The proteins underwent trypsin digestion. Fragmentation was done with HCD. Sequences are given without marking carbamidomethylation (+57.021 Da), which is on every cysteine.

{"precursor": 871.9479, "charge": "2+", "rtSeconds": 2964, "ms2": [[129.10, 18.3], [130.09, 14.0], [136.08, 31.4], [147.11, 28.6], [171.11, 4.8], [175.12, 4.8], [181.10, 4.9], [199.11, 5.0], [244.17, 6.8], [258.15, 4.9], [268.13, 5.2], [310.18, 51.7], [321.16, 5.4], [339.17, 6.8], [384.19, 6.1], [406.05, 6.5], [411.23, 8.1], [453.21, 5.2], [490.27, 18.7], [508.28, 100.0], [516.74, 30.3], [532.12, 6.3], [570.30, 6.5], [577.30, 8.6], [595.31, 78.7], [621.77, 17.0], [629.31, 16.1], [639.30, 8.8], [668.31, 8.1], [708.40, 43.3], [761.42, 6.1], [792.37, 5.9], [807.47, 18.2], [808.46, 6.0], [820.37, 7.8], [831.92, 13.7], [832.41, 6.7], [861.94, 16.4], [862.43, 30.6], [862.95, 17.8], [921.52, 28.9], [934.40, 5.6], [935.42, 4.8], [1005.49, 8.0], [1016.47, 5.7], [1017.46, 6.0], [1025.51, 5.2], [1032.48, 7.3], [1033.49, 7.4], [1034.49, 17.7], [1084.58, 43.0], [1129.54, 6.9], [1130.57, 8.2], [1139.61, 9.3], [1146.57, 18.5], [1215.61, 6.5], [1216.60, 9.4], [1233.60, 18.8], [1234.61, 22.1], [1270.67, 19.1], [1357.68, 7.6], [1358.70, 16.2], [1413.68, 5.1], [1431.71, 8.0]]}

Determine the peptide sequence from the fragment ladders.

The precursor, m/z 871.9479 with charge state 2+, has neutral mass 1741.881 Da.

y-ion ladder, read starting at the C-terminus, from H2O plus a proton (19.018):
y1 147.11: +128.09 = K
y2 310.18: +163.07 = Y
y3 411.23: +101.05 = T
y4 508.28: +97.05 = P
y5 595.31: +87.03 = S
y6 708.40: +113.09 = L/I
y7 807.47: +99.07 = V
y8 921.52: +114.05 = N
y9 1084.58: +163.06 = Y
y10 1270.67: +186.09 = W
End of the y ladder to MH+: 472.22 = a gap, not read here

We read the b series from the N-terminus, starting from a proton (1.007):
b ion 171.11: +170.10 = a gap that fits A + V, or G + L/I (order open)
b ion 258.15: +87.04 = S

Joining the ladders at b 258.15 and y 1270.67: 215.08 = a gap that fits N + T, or Q + S (order open)

These steps get as far as (170.10 Da)S(215.08 Da)WYNVLSPTYK, leaving the gaps open. Read L as L or I.

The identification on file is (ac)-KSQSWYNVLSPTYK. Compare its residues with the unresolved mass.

170.10 Da is (ac)-K, whose residues add up to 170.106.
215.08 Da is QS, whose residues add up to 215.091.
The whole peptide comes to 1741.868 Da, against 1741.881 measured.

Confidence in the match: confident
Fragment annotation: 129.10 is y(1)-H2O, 130.09 is y(1)-NH3, 136.08 is Imm-Y, 147.11 is y(1), 171.11 is b(1), 181.10 is internal PT-H2O, 199.11 is internal PT, 258.15 is b(2), 310.18 is y(2), 411.23 is y(3), 490.27 is y(4)-H2O, 508.28 is y(4), 577.30 is y(5)-H2O, 595.31 is y(5), 708.40 is y(6), 807.47 is y(7), 862.95 is precursor-H2O++, 921.52 is y(8), 1084.58 is y(9), 1130.57 is b(9)-H2O, 1270.67 is y(10), 1357.68 is y(11)